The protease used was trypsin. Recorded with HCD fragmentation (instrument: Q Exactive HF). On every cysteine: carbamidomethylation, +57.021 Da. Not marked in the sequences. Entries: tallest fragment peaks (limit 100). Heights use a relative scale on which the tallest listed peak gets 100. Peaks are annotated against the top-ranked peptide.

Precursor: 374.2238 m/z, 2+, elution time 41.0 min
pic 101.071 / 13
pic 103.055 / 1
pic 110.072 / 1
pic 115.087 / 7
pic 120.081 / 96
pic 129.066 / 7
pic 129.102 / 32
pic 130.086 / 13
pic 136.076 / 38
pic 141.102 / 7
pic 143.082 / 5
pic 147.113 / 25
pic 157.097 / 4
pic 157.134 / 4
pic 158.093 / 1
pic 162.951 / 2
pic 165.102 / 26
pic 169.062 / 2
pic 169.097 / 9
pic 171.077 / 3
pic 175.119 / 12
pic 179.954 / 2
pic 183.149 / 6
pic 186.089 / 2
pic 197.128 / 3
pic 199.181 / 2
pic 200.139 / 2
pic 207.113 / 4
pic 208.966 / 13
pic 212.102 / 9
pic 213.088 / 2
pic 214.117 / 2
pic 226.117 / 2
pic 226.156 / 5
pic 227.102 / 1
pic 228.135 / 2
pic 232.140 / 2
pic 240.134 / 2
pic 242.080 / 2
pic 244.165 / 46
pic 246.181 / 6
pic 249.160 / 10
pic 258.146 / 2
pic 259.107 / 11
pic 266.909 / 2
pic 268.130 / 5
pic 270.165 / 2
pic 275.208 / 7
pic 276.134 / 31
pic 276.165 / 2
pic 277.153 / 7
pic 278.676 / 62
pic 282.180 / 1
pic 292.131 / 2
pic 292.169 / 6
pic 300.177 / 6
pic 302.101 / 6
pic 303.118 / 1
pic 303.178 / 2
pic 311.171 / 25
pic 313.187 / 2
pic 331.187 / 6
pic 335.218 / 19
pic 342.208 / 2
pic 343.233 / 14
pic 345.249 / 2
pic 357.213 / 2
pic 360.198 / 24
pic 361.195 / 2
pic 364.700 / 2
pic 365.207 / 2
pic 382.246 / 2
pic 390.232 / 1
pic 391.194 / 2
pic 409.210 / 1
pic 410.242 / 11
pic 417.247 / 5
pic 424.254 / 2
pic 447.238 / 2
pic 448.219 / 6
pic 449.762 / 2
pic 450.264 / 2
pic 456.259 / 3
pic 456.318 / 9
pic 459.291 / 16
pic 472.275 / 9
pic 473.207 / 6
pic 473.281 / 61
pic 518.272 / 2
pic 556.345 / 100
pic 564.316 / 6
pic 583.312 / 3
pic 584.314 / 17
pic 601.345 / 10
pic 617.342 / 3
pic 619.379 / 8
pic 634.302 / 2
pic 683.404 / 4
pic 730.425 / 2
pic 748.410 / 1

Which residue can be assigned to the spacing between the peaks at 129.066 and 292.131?
Spacing 163.065 -> tyrosine (Y), residue mass 163.063.

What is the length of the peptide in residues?
Residue count: 7.

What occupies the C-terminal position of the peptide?
It is lysine (K).

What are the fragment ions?
147.113 y1 +K
244.165 y2 +P
343.233 y3 +V
456.318 y4 +I
619.379 y5 +Y
129.066 b2 +GA
292.131 b3 +Y
129.102 y1-H2O
130.086 y1-NH3
226.156 y2-H2O
101.071 a2
136.076 imm Y

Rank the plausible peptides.
GAYIVPK
Certainty: 99%
Also possible: n/a

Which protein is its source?
Aldehyde-alcohol dehydrogenase (BSQ50_04565, A0A3Q8D091, Liquorilactobacillus nagelii), residues 288 to 294; it is shared, with other genes numbering 1.

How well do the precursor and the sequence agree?
The theoretical m/z is 374.2236, which gives an error of +0.5 ppm.

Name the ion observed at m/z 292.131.
m/z 292.131: b3, the first 3 residues (GAY), charge 1+.

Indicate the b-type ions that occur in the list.
b2 and b3.